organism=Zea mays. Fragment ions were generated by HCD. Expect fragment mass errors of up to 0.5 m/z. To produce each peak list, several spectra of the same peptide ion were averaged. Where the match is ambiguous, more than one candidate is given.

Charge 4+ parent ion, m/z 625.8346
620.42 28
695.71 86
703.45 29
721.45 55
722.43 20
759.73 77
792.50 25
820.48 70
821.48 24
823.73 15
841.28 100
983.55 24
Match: RDNAYTVYQQHLASRPVNVLR
Match probability: 0.90
Modified residues: none; Chemical formula: C109H174N36O32; Backbone bonds with an ion: 4 of 20; Protein: Ferredoxin-dependent glutamate synthase, chloroplastic (GLSF, P23225); Residues: 916-936; Stretches of unproven order: R1-T6, Q10-R21
Annotation: 841.28 = y14²⁺, 695.71 = y12²⁺, 759.73 = y13²⁺, 820.48 = b7, 721.45 = b6, 703.45 = b6-H2O, 620.42 = b5 or b10²⁺, 792.50 = a7, 983.55 = b8, 821.48 = b7 iso1, 722.43 = b6 iso1